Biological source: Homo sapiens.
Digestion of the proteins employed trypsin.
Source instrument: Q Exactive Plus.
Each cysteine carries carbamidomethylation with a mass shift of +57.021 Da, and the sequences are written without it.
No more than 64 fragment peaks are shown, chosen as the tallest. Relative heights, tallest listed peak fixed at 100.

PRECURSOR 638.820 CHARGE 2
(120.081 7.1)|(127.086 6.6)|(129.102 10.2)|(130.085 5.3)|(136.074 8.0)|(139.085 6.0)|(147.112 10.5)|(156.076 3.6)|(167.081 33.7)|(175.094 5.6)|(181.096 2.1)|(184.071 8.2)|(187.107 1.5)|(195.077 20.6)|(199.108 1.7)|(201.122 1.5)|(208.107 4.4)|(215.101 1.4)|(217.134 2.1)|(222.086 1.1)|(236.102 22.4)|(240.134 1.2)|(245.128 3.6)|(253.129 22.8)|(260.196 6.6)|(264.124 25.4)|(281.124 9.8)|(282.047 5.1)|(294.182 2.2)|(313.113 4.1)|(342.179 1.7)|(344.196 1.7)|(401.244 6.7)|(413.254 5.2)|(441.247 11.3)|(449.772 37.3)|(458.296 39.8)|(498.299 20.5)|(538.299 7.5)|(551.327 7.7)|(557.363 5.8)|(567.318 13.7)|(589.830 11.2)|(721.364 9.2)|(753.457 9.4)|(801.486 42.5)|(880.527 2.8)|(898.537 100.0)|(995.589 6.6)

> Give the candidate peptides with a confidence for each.
NS[+79.9663]PPPFVPTLK (99%)

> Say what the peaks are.
y8 (898.537), y7 (801.486), y4 (458.296), y8++ (449.772), y9++ (498.299), PPFV internal (441.247), parent-H3PO4++ (589.830), y1 (147.112), y1-H2O (129.102), b3-H3PO4 (281.124), b7-H3PO4 (721.364), b2-H3PO4 (184.071), PPPFV internal (538.299), immonium F (120.081), y7++ (401.244), y2 (260.196), y9 (995.589), y5 (557.363), y1-NH3 (130.085), b2 (282.047), PF internal (245.128), y8-H2O (880.527), PF-CO internal (217.134), PT-H2O internal (181.096), PPF internal (342.179), PFV internal (344.196), PT internal (199.108)

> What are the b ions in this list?
b2.

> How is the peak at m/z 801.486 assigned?
The signal at m/z 801.486 is annotated y7: the last 7 residues (PFVPTLK), charge 1+.

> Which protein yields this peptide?
Citron Rho-interacting kinase (CIT, O14578), residues 370 to 380.